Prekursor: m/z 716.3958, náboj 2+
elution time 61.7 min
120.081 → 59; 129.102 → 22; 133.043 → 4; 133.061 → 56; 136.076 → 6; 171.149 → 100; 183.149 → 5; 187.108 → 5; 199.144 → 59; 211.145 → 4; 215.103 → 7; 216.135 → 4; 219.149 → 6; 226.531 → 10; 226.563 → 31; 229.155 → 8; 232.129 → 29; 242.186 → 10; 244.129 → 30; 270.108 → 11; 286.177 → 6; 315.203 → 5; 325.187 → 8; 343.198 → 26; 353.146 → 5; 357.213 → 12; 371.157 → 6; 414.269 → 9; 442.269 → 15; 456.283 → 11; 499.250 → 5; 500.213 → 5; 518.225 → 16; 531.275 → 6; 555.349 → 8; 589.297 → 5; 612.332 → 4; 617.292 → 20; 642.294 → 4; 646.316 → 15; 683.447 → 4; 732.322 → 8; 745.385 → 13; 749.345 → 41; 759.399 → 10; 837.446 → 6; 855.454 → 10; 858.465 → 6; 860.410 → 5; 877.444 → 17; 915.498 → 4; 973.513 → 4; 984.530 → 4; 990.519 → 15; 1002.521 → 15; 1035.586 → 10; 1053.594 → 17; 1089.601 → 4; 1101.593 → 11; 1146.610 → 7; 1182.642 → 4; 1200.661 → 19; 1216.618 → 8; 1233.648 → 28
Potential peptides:
  VVSGVLKPGDTFVN, 99%
Elemental formula: C65H106N16O20 | Intensity explained: 74% | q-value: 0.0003 | Organism: Fervidobacterium changbaicum | Neutral mass: 1430.777 Da | Specificity: one end was not made by the enzyme | Order taken from the database: P8-T11
Annotation:
120.081 → 59 [imm(F)]; 129.102 → 22 [?]; 133.043 → 4 [?]; 133.061 → 56 [y1]; 136.076 → 6 [?]; 171.149 → 100 [a2]; 183.149 → 5 [?]; 187.108 → 5 [int VS]; 199.144 → 59 [b2]; 211.145 → 4 [?]; 215.103 → 7 [y2-NH3]; 216.135 → 4 [?]; 219.149 → 6 [?]; 226.531 → 10 [?]; 226.563 → 31 [?]; 229.155 → 8 [?]; 232.129 → 29 [y2]; 242.186 → 10 [int LK]; 244.129 → 30 [int VSG]; 270.108 → 11 [int PGD]; 286.177 → 6 [b3]; 315.203 → 5 [a4]; 325.187 → 8 [b4-H2O]; 343.198 → 26 [b4]; 353.146 → 5 [?]; 357.213 → 12 [int SGVL]; 371.157 → 6 [int PGDT]; 414.269 → 9 [a5]; 442.269 → 15 [b5]; 456.283 → 11 [?]; 499.250 → 5 [?]; 500.213 → 5 [?]; 518.225 → 16 [int PGDTF]; 531.275 → 6 [?]; 555.349 → 8 [b6]; 589.297 → 5 [?]; 612.332 → 4 [?]; 617.292 → 20 [int PGDTFV]; 642.294 → 4 [?]; 646.316 → 15 [?]; 683.447 → 4 [b7]; 732.322 → 8 [y7-NH3]; 745.385 → 13 [?]; 749.345 → 41 [y7]; 759.399 → 10 [?]; 837.446 → 6 [?]; 855.454 → 10 [?]; 858.465 → 6 [?]; 860.410 → 5 [y8-NH3]; 877.444 → 17 [y8]; 915.498 → 4 [?]; 973.513 → 4 [?]; 984.530 → 4 [?]; 990.519 → 15 [y9]; 1002.521 → 15 [?]; 1035.586 → 10 [b11-H2O]; 1053.594 → 17 [b11]; 1089.601 → 4 [y10]; 1101.593 → 11 [?]; 1146.610 → 7 [y11]; 1182.642 → 4 [b12-H2O]; 1200.661 → 19 [b12]; 1216.618 → 8 [y12-NH3]; 1233.648 → 28 [y12]

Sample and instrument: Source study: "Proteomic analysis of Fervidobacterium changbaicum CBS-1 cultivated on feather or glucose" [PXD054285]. The sample was taken from Fervidobacterium changbaicum. Recorded for this sample: strain: CBS-1; genome: CP026721. Proteins were cut into peptides with trypsin. Measurements were performed with Orbitrap Exploris 480 as the instrument.